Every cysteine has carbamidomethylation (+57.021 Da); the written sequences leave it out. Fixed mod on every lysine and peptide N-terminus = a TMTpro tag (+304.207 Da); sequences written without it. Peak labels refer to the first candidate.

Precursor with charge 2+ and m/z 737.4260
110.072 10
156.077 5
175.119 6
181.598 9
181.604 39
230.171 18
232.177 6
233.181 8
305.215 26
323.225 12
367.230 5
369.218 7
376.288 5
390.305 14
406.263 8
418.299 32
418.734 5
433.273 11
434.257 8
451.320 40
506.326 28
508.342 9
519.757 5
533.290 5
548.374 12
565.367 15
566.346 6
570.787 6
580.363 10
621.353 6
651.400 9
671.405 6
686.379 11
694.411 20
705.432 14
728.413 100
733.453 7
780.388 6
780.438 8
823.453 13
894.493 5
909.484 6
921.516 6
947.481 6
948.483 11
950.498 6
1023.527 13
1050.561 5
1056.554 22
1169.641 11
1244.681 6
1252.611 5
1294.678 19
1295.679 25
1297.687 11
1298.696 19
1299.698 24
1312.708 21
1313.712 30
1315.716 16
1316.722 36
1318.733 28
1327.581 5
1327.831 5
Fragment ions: 305.215: cleaved tag | 390.305: a1 | 418.299: b1 | 451.320: y1 | 565.367: b2 | 580.363: y2 | 651.400: y3 | 694.411: b3 | 780.438: y4 | 823.453: b4 | 894.493: b5 | 909.484: y5 | 1023.527: b6 | 1056.554: y6
Possible peptides:
#1 LFEEAEK (prob. 0.99)
Calculated monoisotopic mass: 1472.8372 Da | Precursor mass error: +0.2 ppm | Observed mass: 1472.837 Da

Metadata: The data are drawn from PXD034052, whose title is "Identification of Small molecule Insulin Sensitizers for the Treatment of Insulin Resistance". Organism: Mus musculus. The study develops a luminescence-based high-throughput assay for GLUT4 translocation and identifies a small-molecule insulin sensitizer that acts through Unc119 proteins, independently of PPAR. Proteomics samples were TMTpro 16-plex labelled, pooled and fractionated, so each run holds a mix of conditions. Sample details: multiplex: pooled TMTpro-16plex channels of mixed experimental conditions. Proteolysis was carried out with trypsin. Spectra were acquired by HCD fragmentation; the instrument was Orbitrap Eclipse.